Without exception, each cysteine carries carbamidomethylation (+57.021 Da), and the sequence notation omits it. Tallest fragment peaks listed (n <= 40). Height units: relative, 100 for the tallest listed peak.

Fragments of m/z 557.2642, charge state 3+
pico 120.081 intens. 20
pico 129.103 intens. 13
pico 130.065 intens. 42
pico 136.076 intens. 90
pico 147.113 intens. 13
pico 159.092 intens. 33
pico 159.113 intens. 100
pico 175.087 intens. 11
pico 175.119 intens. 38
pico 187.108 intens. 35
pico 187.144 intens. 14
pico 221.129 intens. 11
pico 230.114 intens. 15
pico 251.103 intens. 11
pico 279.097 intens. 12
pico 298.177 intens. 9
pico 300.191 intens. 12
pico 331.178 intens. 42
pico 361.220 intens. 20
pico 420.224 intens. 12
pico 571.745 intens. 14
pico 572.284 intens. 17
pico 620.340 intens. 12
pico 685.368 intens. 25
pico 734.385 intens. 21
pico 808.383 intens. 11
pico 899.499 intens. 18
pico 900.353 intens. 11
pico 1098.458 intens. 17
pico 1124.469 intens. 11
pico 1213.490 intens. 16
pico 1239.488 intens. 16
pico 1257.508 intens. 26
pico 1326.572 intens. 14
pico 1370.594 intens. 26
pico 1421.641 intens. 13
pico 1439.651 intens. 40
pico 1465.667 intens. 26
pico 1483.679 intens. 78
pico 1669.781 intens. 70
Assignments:
m/z 175.12: y(1)
m/z 361.22: y(3)
m/z 1257.51: y(11)
m/z 1370.59: y(12)
m/z 1483.68: y(13)
m/z 187.11: b(2)
m/z 300.19: b(3)
m/z 808.38: b(7)
m/z 230.11: y(4)-NH3++
m/z 1465.67: y(13)-H2O
m/z 159.11: a(2)
m/z 1669.78: precursor
Possible peptides: {"SVLIDLEPGTMDSVR plus a calcium ion in place of two protons (+37.947 Da), site not determined": "40%", "another sequence or form": "60%"}

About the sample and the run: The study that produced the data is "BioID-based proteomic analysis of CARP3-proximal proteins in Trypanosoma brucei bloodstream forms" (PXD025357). Source organism: Trypanosoma brucei. Experimental condition: material: cells; time: bloodstream form. Proteins were cut into peptides with trypsin. The instrument in this experiment was Q Exactive. Where isotope peaks gave a fragment's charge, it was converted to its singly charged m/z.